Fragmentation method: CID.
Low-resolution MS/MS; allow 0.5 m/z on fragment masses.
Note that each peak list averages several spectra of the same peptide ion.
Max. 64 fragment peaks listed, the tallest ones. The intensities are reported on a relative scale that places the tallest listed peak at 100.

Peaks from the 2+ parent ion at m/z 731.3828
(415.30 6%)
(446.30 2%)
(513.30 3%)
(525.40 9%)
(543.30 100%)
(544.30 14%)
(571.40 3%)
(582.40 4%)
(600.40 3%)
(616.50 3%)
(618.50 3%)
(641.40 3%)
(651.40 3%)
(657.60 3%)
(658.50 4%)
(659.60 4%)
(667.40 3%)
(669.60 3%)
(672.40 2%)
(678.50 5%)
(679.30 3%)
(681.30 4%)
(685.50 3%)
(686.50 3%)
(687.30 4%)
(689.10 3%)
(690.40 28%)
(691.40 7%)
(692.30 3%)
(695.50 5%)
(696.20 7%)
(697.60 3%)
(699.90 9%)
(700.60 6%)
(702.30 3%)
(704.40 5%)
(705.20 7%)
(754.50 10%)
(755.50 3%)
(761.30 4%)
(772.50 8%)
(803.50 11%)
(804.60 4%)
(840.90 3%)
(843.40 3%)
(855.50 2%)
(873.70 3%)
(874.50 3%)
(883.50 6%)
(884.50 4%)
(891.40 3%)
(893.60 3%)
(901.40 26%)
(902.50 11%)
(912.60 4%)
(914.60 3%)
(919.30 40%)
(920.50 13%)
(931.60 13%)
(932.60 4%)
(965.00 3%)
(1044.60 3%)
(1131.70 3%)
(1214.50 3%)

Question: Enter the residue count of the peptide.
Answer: Peptide length = 14 residues.

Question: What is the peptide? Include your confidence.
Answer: SAGDSIQLFPPTTK (99%)

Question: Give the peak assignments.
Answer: 446.30 = y4; 543.30 = y5 +P; 690.40 = y6 +F; 803.50 = y7 +L; 931.60 = y8 +Q; 1044.60 = y9 +I; 1131.70 = y10 +S; 772.50 = b8; 919.30 = b9 +F; 525.40 = y5-H2O; 672.40 = y6-H2O; 914.60 = y8-NH3; 513.30 = b6-H2O; 641.40 = b7-H2O; 754.50 = b8-H2O; 901.40 = b9-H2O; 544.30 = y5 isotope; 691.40 = y6 isotope; 804.60 = y7 isotope; 902.50 = b9-H2O isotope; 932.60 = y8 isotope

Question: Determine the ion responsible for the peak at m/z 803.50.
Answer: mz=803.50; ion=y7; description=the last 7 residues (LFPPTTK), charge 1+

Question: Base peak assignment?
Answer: The identity of the m/z 543.30 peak is y5: the last 5 residues (PPTTK), charge 1+.